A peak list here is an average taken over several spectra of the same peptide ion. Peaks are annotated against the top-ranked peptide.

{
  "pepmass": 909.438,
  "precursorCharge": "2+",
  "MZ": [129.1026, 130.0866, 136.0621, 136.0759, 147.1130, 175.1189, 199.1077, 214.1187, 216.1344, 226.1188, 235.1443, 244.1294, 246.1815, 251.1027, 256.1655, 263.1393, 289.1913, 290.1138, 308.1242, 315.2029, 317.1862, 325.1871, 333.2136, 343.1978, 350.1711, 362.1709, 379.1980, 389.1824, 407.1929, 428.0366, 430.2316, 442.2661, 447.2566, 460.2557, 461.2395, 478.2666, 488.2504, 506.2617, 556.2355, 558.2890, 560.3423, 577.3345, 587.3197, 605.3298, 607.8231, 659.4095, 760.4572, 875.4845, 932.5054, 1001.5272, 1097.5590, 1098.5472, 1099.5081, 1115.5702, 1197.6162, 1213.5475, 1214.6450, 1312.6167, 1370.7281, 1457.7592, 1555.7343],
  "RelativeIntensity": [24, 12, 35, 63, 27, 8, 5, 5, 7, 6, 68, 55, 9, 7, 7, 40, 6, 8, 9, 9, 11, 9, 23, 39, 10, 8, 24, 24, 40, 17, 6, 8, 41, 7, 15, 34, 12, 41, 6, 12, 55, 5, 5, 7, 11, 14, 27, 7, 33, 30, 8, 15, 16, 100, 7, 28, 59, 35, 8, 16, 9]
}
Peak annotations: 147.1130: y1 +K; 246.1815: y2 +V; 333.2136: y3 +S; 447.2566: y4 +N; 560.3423: y5 +L; 659.4095: y6 +V; 760.4572: y7 +T; 875.4845: y8 +D; 932.5054: y9 +G; 1099.5081: y10 +S[+79.9663]; 1213.5475: y11 +N; 1312.6167: y12 +V; 1555.7343: y15 +SGV; 263.1393: b2 +VY; 350.1711: b3 +S; 407.1929: b4 +G; 506.2617: b5 +V; 605.3298: b6 +V; 129.1026: y1-H2O; 130.0866: y1-NH3; 315.2029: y3-H2O; 430.2316: y4-NH3; 1001.5272: y10-H3PO4; 1115.5702: y11-H3PO4; 558.2890: y11-H3PO4^2+; 1214.6450: y12-H3PO4; 607.8231: y12-H3PO4^2+; 1370.7281: y14-H3PO4; 1457.7592: y15-H3PO4; 389.1824: b4-H2O; 488.2504: b5-H2O; 587.3197: b6-H2O; 235.1443: a2; 379.1980: a4; 478.2666: a5; 577.3345: a6; 214.1187: VN internal; 226.1188: SGV-H2O internal; 244.1294: SGV internal; 251.1027: YS internal; 256.1655: GVV internal; 290.1138: YSG-H2O internal; 308.1242: YSG internal; 343.1978: SGVV internal; 136.0759: imm(Y)
Interpretation: VYSGVVNS[+79.9663]GDTVLNSVK (very strong)
Formula: C75H125N20O30P
Calculated monoisotopic mass: 1816.8608 Da
Share of listed intensity explained: 87%
Backbone bonds with an ion: 15 of 16
Order not fixed by the main ion series: V1-Y2

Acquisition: Species: Escherichia coli. The fragmentation method was HCD.